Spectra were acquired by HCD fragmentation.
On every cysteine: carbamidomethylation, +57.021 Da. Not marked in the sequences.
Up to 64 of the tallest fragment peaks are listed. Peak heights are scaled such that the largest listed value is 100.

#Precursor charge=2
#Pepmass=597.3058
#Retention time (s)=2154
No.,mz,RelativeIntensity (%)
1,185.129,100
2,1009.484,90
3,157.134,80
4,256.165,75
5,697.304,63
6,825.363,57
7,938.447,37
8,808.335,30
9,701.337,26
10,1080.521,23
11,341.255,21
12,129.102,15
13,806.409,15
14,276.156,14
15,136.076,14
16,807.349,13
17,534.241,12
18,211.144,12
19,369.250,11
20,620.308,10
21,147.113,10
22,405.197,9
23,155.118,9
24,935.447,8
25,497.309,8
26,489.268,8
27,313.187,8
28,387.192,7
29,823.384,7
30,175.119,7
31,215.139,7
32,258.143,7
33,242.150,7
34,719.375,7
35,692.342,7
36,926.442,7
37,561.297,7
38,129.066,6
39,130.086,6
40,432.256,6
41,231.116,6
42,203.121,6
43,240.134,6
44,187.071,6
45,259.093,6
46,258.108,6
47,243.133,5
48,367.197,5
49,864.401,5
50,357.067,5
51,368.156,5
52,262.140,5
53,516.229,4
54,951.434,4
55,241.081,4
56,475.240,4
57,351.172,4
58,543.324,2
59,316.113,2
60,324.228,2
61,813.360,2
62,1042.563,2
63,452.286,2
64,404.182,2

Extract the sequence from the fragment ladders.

The uncharged mass of the precursor at m/z 597.3058 (2+) is 1192.597 Da.

The y series goes from the C-terminus, and its starting value is water plus a proton (19.018):
y1 147.113: +128.095 = K
y2 276.156: +129.043 = E
y3 405.197: +129.041 = E
y4 534.241: +129.044 = E
y5 697.304: +163.063 = Y
y6 825.363: +128.059 = Q
y7 938.447: +113.084 = L/I
y8 1009.484: +71.037 = A
y9 1080.521: +71.037 = A
Spacing between the final y ion and MH+: 113.08 = L/I

b series | from N-terminus | start H+ (1.007):
b2 185.129: +184.122 = maybe A + L/I; order not shown
b3 256.165: +71.036 = A
b4 369.250: +113.085 = L/I
b5 497.309: +128.059 = Q

The peptide comes out as LAALQYEEEK, calculated mass 1192.598 Da. The steps do not tell L from I, so the letters chosen there are not shown by the ladders.

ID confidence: almost certain
What each peak is:
147.113	y1
276.156	y2
405.197	y3
534.241	y4
697.304	y5
825.363	y6
938.447	y7
1009.484	y8
1080.521	y9
185.129	b2
256.165	b3
369.250	b4
497.309	b5
129.102	y1-H2O
130.086	y1-NH3
258.143	y2-H2O
387.192	y3-H2O
516.229	y4-H2O
807.349	y6-H2O
808.335	y6-NH3
404.182	y6-H2O²⁺
157.134	a2
341.255	a4
241.081	internal EE-H2O
242.150	internal LQ
259.093	internal EE
313.187	internal ALQ
136.076	Imm-Y